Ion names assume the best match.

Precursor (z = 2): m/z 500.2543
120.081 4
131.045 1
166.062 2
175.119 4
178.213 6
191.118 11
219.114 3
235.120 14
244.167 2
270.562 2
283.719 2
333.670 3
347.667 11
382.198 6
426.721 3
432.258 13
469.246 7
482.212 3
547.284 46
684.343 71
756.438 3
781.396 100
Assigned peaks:
781.396,y7
684.343,y6
547.284,y5
235.120,internal PH
432.258,y4
191.118,a2
382.198,y7-H2O++
120.081,imm F
175.119,y1
426.721,y8++
333.670,y6-H2O++
219.114,b2
Leading candidate: FAPHN[Deamidated]SAVR
Est. probability: 0.99
Modifications: deamidation on N5 | Molecular formula: C44H66N14O13 | Mass error: +0.7 ppm | Explained intensity: 87% | Bonds covered: 6 of 8 | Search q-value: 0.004 | Neutral mass: 998.494 Da | Order taken from the database: S6-V8

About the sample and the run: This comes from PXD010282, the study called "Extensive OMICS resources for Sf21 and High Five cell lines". Species in the dataset: Spodoptera frugiperda and Trichoplusia ni. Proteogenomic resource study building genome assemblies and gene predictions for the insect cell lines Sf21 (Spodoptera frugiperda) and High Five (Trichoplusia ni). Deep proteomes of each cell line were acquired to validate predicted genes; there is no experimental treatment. Recorded for this sample: strain: High Five; material: cells; extract: tryptic peptides, high pH reversed-phase prefractionated; method: MaxQuant Andromeda peak list, HCD FTMS. The digesting enzyme was trypsin. Note that fragments of known charge are reported as if singly charged.